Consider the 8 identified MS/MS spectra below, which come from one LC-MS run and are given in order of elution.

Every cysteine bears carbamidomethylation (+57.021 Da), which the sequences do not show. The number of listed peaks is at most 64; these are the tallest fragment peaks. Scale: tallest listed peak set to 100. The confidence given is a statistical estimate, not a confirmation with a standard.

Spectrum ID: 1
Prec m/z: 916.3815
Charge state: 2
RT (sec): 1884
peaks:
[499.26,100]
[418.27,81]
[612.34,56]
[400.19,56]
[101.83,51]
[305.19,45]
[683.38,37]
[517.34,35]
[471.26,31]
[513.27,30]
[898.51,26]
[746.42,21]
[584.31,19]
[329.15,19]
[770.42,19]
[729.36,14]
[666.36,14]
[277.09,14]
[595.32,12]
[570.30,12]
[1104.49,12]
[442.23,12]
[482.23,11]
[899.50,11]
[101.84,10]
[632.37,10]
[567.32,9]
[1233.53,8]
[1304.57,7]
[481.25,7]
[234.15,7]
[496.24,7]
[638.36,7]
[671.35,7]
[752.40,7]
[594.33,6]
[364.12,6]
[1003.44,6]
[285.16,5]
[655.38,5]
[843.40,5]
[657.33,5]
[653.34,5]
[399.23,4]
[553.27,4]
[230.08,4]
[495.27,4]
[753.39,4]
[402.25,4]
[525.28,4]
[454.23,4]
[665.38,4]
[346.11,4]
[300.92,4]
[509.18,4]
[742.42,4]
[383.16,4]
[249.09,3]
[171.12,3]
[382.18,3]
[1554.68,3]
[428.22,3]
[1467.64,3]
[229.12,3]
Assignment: M(+15.99)ESYAETCNPDDVQR as its M+1 isotope
Est. probability: 98%
Peak assignments: 729.36 (y6) | 277.09 (b2) | 1104.49 (y9) | 1233.53 (y10) | 1304.57 (y11) | 364.12 (b3) | 1003.44 (y8) | 843.40 (y7) | 402.25 (y3) | 346.11 (b3-H2O) | 509.18 (b4-H2O) | 249.09 (a2) | 1554.68 (y13) | 1467.64 (y12)

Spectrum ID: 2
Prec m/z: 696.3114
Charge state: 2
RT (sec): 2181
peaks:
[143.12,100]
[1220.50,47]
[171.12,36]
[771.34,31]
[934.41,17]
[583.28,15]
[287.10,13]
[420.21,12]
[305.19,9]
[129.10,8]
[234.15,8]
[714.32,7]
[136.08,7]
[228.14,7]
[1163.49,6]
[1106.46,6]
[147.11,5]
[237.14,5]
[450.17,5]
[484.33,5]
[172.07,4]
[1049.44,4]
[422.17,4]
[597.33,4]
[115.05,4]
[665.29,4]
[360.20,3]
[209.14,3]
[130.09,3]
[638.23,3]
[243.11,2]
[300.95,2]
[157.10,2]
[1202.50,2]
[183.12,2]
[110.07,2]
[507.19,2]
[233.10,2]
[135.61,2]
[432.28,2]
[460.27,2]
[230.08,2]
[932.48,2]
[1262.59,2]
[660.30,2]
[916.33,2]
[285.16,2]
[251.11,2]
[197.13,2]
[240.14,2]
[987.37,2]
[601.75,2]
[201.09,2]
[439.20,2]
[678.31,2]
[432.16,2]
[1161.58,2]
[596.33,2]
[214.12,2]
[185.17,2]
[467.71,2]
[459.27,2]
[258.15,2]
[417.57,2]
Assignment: AVGGGDYGMYDASK as its M+1 isotope
Est. probability: 99%
Peak assignments: 143.12 (a2) | 1220.50 (y12) | 171.12 (b2) | 771.34 (y7) | 934.41 (y8) | 583.28 (y5) | 287.10 (GGGD internal) | 420.21 (y4) | 305.19 (y3) | 129.10 (y1-H2O) | 234.15 (y2) | 714.32 (y6) | 136.08 (imm. Y) | 228.14 (b3) | 1163.49 (y11) | 1106.46 (y10) | 147.11 (y1) | 172.07 (GGG internal) | 1049.44 (y9) | 115.05 (GG internal) | 130.09 (y1-NH3) | 157.10 (VG internal) | 1202.50 (y12-H2O) | 230.08 (GGD internal) | 285.16 (b4) | 601.75 (y12-H2O++) | 439.20 (b6-H2O) | 214.12 (VGG internal) | 467.71 (y8++)

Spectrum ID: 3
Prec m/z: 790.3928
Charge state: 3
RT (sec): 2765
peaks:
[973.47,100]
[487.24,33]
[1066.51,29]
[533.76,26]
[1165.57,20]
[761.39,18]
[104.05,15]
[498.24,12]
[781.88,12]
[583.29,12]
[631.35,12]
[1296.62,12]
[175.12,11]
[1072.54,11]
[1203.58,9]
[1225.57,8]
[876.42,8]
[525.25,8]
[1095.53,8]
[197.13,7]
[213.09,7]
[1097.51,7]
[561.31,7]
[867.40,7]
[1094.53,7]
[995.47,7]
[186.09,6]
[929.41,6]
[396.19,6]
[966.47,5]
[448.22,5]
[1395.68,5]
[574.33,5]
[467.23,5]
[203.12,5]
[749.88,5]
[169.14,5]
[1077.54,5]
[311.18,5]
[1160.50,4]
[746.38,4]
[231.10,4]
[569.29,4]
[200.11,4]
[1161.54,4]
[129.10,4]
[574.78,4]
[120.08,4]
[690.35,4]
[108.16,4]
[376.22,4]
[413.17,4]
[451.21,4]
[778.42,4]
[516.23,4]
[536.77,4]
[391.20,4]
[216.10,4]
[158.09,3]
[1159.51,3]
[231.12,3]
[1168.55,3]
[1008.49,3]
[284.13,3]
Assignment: NAESLTHNGAAVMVPDAELTGDR as its M+1 isotope
Est. probability: 99%
Peak assignments: 973.47 (y9) | 487.24 (y9++) | 1066.51 (b11) | 533.76 (b11++) | 1165.57 (b12) | 761.39 (y7) | 104.05 (imm. M) | 498.24 (b10++) | 583.29 (b12++) | 1296.62 (b13) | 175.12 (y1) | 1072.54 (y10) | 1203.58 (y11) | 876.42 (y8) | 525.25 (b11-NH3++) | 197.13 (VP internal) | 213.09 (PD internal) | 1097.51 (b22++) | 561.31 (y5) | 867.40 (b8) | 995.47 (b10) | 186.09 (b2) | 448.22 (y4) | 1395.68 (b14) | 203.12 (VM-CO internal) | 169.14 (VP-CO internal) | 200.11 (GAA internal) | 574.78 (b12-NH3++) | 690.35 (y6) | 413.17 (PDAE internal) | 536.77 (y10++) | 216.10 (y4-NH3++) | 158.09 (a2) | 231.12 (VM internal) | 284.13 (PDA internal)

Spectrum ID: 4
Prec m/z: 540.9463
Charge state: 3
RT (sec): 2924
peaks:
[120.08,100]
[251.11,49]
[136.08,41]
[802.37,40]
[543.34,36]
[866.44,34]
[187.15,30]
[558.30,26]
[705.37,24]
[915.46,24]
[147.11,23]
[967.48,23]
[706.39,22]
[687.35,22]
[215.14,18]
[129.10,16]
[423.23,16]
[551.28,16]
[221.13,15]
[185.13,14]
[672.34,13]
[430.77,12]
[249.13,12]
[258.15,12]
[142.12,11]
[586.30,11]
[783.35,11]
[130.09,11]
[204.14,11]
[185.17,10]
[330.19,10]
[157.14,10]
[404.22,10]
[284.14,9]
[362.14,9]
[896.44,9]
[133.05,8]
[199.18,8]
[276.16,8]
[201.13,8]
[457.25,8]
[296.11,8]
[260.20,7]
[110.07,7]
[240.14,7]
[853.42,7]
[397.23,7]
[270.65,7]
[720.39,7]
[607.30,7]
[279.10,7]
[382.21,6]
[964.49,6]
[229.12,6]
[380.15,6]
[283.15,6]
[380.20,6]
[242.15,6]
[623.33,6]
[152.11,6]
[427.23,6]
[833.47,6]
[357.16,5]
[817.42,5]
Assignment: KEAQTFIDTYFEK as its M+1 isotope
Est. probability: 99%
Peak assignments: 120.08 (imm. F) | 136.08 (imm. Y) | 802.37 (y6) | 558.30 (b5) | 705.37 (b6) | 915.46 (y7) | 147.11 (y1) | 687.35 (y5) | 129.10 (y1-H2O) | 423.23 (y3) | 221.13 (TF-CO internal) | 249.13 (TF internal) | 258.15 (b2) | 586.30 (y4) | 130.09 (y1-NH3) | 276.16 (y2) | 201.13 (ID-CO internal) | 457.25 (b4) | 240.14 (b2-H2O) | 270.65 (b5-H2O++) | 229.12 (ID internal)

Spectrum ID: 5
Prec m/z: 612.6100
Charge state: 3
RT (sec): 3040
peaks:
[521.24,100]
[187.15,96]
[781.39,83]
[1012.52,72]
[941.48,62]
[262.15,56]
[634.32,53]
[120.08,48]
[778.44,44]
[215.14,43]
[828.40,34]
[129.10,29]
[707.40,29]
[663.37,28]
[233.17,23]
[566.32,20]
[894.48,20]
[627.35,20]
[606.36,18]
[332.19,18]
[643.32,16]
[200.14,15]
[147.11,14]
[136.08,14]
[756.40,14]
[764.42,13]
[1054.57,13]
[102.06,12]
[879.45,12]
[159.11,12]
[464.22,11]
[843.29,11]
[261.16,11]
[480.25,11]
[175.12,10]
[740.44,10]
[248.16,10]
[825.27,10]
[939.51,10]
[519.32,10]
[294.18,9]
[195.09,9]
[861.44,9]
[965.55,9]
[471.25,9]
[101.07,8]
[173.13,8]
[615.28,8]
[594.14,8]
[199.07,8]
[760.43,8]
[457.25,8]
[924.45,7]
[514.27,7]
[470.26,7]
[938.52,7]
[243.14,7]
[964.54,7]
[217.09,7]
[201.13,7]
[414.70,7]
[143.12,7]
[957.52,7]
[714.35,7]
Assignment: GHSN(+0.98)DEDSLDTPPFFR as its M+1 isotope
Est. probability: 85%
Next best: none of these - 15%
Peak assignments: 120.08 (imm. F) | 663.37 (y5) | 566.32 (y4) | 332.19 (y5++) | 764.42 (y6) | 102.06 (imm. E) | 879.45 (y7) | 843.29 (b8) | 175.12 (y1) | 825.27 (b8-H2O) | 195.09 (b2) | 861.44 (y7-H2O)

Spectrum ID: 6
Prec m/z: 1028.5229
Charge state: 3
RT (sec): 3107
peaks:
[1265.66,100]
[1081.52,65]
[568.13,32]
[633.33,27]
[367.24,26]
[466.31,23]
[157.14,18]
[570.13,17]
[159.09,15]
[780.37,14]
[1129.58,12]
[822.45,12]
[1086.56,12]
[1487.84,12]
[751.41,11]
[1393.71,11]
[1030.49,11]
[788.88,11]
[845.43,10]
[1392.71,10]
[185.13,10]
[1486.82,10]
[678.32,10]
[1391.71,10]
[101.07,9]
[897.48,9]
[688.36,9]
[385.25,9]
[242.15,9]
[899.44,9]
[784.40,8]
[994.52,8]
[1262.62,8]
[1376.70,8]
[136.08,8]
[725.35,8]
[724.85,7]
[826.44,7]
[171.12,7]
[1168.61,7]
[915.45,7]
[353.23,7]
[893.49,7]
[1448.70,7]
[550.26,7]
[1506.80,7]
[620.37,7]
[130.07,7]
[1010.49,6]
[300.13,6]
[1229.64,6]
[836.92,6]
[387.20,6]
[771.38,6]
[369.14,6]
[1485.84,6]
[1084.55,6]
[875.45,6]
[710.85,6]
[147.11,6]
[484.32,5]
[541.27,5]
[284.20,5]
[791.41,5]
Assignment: AISDYQLDKNNWQLQPSSTAAMTSTLAK as its M+1 isotope
Est. probability: 99%
Peak assignments: 1265.66 (y13) | 633.33 (y13++) | 157.14 (a2) | 159.09 (imm. W) | 780.37 (b13-NH3++) | 822.45 (y8) | 751.41 (y7) | 1393.71 (y14) | 788.88 (b13++) | 845.43 (b14++) | 185.13 (b2) | 678.32 (b6) | 101.07 (imm. Q) | 688.36 (y14-H2O++) | 242.15 (QL internal) | 1262.62 (b11) | 1376.70 (y14-NH3) | 136.08 (imm. Y) | 725.35 (b12++ isotope) | 724.85 (b12++) | 1168.61 (y12) | 893.49 (y9) | 1448.70 (b12) | 550.26 (b5) | 1506.80 (y15) | 620.37 (y6) | 836.92 (b14-NH3++) | 147.11 (y1) | 791.41 (b7)

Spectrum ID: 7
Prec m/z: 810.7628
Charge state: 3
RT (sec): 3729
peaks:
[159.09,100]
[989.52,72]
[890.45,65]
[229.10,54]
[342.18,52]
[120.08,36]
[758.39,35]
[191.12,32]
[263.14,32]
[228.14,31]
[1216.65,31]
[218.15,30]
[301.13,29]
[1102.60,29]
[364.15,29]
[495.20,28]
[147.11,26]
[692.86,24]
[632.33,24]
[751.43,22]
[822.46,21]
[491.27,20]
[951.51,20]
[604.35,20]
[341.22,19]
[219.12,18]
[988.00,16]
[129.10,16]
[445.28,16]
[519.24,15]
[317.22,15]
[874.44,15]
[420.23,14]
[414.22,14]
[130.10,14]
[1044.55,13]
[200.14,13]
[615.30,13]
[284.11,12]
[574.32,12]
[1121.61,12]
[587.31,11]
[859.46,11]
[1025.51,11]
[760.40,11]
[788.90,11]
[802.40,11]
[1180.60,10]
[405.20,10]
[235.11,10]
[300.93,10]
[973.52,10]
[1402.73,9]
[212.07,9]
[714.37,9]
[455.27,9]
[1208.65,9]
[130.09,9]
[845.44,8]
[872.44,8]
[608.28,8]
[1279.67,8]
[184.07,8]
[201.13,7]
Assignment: NNIIPAHEANFSGLEAFIACIK as its M+1 isotope
Est. probability: 99%
Peak assignments: 229.10 (b2) | 342.18 (b3) | 120.08 (imm. F) | 147.11 (y1) | 751.43 (y6) | 822.46 (y7) | 491.27 (y4) | 951.51 (y8) | 341.22 (NII internal) | 988.00 (y18++) | 129.10 (y1-H2O) | 420.23 (y3) | 1044.55 (y19++) | 1121.61 (y10) | 212.07 (b2-NH3) | 455.27 (b4) | 1208.65 (y11) | 130.09 (y1-NH3) | 872.44 (b8-NH3)

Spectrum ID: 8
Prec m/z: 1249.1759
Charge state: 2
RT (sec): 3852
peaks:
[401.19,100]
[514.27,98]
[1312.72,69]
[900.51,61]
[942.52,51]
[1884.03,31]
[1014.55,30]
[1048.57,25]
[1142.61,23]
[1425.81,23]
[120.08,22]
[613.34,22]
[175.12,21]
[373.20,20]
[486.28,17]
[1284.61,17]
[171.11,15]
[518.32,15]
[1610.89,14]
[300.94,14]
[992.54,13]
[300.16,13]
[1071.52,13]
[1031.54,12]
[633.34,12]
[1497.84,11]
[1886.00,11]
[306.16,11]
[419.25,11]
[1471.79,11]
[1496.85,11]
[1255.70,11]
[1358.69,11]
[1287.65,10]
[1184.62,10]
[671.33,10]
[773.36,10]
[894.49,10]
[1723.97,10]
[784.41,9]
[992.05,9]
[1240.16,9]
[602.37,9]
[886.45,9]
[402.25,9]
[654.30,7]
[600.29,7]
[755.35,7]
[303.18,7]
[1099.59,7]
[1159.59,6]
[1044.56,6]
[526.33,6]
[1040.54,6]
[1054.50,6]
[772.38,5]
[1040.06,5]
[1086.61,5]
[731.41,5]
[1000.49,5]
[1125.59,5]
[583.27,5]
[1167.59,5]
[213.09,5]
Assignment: VAETPSGMLNAIGLQNPGLDVIMR as its M+1 isotope
Est. probability: 99%
Peak assignments: 1312.72 (y12) | 900.51 (y8) | 1014.55 (y9) | 1048.57 (y20++) | 1142.61 (y10) | 1425.81 (y13) | 175.12 (y1) | 171.11 (b2) | 518.32 (y4) | 1610.89 (y15) | 300.16 (b3) | 1071.52 (b11) | 633.34 (y5) | 1497.84 (y14 isotope) | 306.16 (y2) | 419.25 (y3) | 1496.85 (y14) | 1255.70 (y11) | 1184.62 (b12) | 773.36 (b8) | 1723.97 (y16) | 1240.16 (precursor-NH3++) | 886.45 (b9) | 600.29 (PSGMLN internal) | 755.35 (b8-H2O) | 1054.50 (b11-NH3) | 1040.06 (y20-NH3++) | 1000.49 (b10) | 1125.59 (y10-NH3) | 1167.59 (b12-NH3)

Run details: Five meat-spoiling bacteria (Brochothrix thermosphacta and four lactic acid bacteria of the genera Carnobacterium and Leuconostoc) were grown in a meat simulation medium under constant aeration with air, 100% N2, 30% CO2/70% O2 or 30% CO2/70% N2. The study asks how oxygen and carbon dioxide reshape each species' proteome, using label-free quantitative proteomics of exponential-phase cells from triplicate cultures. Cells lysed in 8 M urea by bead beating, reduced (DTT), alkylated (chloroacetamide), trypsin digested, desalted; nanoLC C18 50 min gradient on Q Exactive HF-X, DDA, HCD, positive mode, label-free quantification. Experimental condition: material: bacterial cells; medium: meat simulation medium; time: exponential growth phase. The proteins underwent trypsin digestion. Measured on Q Exactive HF-X (HCD).